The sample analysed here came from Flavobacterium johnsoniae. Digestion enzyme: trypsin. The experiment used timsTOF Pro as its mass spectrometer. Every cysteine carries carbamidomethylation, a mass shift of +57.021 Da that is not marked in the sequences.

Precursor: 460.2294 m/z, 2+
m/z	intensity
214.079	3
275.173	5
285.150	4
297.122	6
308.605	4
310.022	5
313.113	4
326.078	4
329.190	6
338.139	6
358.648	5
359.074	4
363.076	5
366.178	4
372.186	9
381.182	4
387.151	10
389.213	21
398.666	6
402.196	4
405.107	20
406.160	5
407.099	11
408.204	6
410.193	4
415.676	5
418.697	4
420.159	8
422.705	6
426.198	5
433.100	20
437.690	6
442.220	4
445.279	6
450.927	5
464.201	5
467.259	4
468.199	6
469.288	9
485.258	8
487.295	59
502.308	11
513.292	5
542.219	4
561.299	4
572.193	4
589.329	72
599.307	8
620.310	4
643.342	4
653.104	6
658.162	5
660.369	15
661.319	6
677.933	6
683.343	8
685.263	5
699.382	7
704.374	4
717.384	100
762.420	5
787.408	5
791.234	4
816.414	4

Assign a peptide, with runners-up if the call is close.
DSGASLNQK
Certainty: 99%

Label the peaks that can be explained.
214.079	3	unknown
275.173	5	y2+
285.150	4	unknown
297.122	6	unknown
308.605	4	unknown
310.022	5	unknown
313.113	4	b4-H2O+
326.078	4	unknown
329.190	6	unknown
338.139	6	unknown
358.648	5	unknown
359.074	4	unknown
363.076	5	unknown
366.178	4	unknown
372.186	9	y3-NH3+
381.182	4	unknown
387.151	10	unknown
389.213	21	y3+
398.666	6	unknown
402.196	4	unknown
405.107	20	unknown
406.160	5	unknown
407.099	11	unknown
408.204	6	unknown
410.193	4	unknown
415.676	5	unknown
418.697	4	unknown
420.159	8	unknown
422.705	6	unknown
426.198	5	unknown
433.100	20	unknown
437.690	6	unknown
442.220	4	unknown
445.279	6	unknown
450.927	5	unknown
464.201	5	unknown
467.259	4	unknown
468.199	6	unknown
469.288	9	unknown
485.258	8	unknown
487.295	59	unknown
502.308	11	y4+
513.292	5	unknown
542.219	4	unknown
561.299	4	unknown
572.193	4	unknown
589.329	72	y5+
599.307	8	unknown
620.310	4	unknown
643.342	4	y6-NH3+
653.104	6	unknown
658.162	5	unknown
660.369	15	y6+
661.319	6	unknown
677.933	6	unknown
683.343	8	unknown
685.263	5	unknown
699.382	7	y7-H2O+
704.374	4	unknown
717.384	100	y7+
762.420	5	unknown
787.408	5	y8-NH3+
791.234	4	unknown
816.414	4	unknown

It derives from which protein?
Efflux transporter, RND family, MFP subunit (Fjoh_4132, A5FCD4), residues 226 to 234.

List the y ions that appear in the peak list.
y2, y3, y4, y5, y6 and y7.

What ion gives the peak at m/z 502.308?
m/z 502.308 is identified as y4+, representing the last 4 residues (LNQK), charge 1+.

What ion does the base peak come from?
m/z 717.384 is identified as y7+, representing the last 7 residues (GASLNQK), charge 1+.